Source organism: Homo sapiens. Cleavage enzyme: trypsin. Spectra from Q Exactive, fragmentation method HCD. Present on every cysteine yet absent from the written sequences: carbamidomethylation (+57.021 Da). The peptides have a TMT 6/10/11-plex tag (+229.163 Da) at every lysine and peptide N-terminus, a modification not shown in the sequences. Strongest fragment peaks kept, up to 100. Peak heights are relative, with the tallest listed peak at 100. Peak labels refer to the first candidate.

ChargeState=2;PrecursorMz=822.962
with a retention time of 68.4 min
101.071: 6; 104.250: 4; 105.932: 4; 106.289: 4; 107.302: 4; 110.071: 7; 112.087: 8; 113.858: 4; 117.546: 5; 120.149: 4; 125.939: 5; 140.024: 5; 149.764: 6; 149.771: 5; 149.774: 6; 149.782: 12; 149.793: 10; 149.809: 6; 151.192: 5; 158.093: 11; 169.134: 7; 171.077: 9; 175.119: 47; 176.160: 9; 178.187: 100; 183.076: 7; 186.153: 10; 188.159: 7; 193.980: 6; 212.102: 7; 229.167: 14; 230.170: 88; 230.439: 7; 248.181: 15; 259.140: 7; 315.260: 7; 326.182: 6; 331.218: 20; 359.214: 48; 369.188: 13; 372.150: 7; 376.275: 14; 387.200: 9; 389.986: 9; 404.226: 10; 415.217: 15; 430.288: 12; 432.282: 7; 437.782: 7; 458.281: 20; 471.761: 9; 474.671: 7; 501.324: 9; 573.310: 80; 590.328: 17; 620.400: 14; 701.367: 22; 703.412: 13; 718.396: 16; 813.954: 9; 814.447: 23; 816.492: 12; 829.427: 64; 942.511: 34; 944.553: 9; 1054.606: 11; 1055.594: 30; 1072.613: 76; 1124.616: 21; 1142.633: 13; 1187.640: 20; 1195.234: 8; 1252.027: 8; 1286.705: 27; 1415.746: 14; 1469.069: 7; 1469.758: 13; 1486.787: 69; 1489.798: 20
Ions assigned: 230.170 [whole tag], 573.310 [b3], 1072.613 [y9], 829.427 [b5], 359.214 [b1], 175.119 [y1], 942.511 [b6], 1055.594 [b7], 1286.705 [y11], 814.447 [prec-NH3²⁺], 701.367 [b4], 1124.616 [b8-H2O], 458.281 [b2], 331.218 [a1], 1187.640 [y10], 590.328 [y5], 1142.633 [b8], 703.412 [y6], 816.492 [y7], 430.288 [a2], 1054.606 [y9-H2O], 158.093 [y1-NH3], 404.226 [y3], 387.200 [y3-NH3], 944.553 [y8], 813.954 [prec-H2O²⁺], 112.087 [imm R-NH3], 259.140 [y2-NH3], 372.150 [int(DQQ)], 101.071 [imm Q]
Rank 1: EVDQQLLSVQTR (99%)
PTMs: only the fixed ones
Molecular formula: C67[13C]4H122N19[15N]O24
Matched intensity: 58%
Protein: Tubulin beta-1 chain (TUBB1, Q9H4B7)
Protein positions: 325-336